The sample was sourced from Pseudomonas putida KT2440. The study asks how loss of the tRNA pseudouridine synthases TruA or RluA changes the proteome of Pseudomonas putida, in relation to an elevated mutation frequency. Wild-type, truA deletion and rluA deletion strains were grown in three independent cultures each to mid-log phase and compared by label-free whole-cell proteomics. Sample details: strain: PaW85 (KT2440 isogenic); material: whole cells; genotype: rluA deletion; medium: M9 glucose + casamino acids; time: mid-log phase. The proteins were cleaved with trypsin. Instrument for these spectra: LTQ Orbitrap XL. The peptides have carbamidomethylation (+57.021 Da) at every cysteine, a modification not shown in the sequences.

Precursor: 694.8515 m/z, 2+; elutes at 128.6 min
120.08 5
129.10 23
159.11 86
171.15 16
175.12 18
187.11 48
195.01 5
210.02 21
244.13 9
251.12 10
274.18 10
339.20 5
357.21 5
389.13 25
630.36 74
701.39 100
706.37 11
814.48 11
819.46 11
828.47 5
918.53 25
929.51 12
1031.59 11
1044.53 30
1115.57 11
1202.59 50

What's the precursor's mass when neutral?
It comes to 1387.688 Da, via (m/z − 1.00728) × 2.

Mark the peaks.
701.39 y7
159.11 a2
630.36 y6
1202.59 y12
187.11 b2
1044.53 y10
389.13 int. SADD
175.12 y1
929.51 y9
814.48 y8
1115.57 y11
274.18 y2

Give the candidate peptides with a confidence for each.
SVSADDIAGAVEVR (prob. 99%)

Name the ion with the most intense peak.
The peak at m/z 701.39 is assigned to y7, which represents the last 7 residues (AGAVEVR), charge 1+.

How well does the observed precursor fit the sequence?
m/z calculated: 694.8544. Resulting error: -4.2 ppm.